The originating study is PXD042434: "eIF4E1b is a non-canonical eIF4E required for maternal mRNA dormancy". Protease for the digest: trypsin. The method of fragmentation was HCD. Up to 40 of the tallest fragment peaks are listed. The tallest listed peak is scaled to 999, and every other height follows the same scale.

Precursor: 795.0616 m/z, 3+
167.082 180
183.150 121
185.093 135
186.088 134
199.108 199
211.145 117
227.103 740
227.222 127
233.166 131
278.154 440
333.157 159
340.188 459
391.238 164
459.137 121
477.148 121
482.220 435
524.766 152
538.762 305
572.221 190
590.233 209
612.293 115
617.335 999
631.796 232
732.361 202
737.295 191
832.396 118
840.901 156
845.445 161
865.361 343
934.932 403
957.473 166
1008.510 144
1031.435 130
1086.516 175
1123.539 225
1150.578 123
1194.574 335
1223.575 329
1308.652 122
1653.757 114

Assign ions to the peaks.
mz,ion
278.15,y2
391.24,y3
617.34,y5
732.36,y6
845.45,y7
1008.51,y8
1123.54,y9
1194.57,y10
211.15,b2
340.19,b3
538.76,b9++
183.15,a2

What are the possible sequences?
IPEIWEGHNIADYIDPEIMK
ID confidence: very strong